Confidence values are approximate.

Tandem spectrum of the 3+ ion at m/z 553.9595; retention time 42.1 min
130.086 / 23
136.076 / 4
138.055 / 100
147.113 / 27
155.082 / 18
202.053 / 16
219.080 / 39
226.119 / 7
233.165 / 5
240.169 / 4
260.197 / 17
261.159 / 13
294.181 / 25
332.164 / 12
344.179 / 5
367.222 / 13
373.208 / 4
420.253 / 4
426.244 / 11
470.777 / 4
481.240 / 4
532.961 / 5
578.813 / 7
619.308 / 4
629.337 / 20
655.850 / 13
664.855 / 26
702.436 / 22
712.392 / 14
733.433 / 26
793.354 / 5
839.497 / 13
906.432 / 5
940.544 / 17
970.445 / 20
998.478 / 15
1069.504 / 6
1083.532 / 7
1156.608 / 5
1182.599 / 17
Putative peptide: AM(+15.99)IATSETHTELVIK [0.99]
Formula: C71H122N18O25S; Calculated mass: 1658.8549 Da; Precursor error: +1.1 ppm; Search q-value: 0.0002; Measured neutral mass: 1658.857 Da
Fragment matches: 130.09 (y1-NH3), 147.11 (y1), 155.08 (b2-CH4SO), 219.08 (b2), 260.20 (y2), 332.16 (b3), 344.18 (int(TEL)), 373.21 (int(IATS)), 420.25 (y7^2), 470.78 (y8^2), 481.24 (int(HTEL)), 578.81 (y10^2), 629.34 (y11^2), 655.85 (y12-H2O^2), 664.86 (y12^2), 702.44 (y6), 712.39 (y13-H2O^2), 839.50 (y7), 940.54 (y8)

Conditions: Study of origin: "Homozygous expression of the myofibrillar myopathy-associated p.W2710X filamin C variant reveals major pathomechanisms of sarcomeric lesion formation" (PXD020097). Organism of origin: Mus musculus. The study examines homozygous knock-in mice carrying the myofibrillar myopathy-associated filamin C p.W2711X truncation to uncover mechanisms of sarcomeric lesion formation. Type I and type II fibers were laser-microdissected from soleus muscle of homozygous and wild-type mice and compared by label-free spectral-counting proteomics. Conditions of this sample: material: soleus muscle fiber sarcoplasm, laser-microdissected; extract: tryptic digest. Digestion of the proteins employed trypsin. Instrument for these spectra: Q Exactive.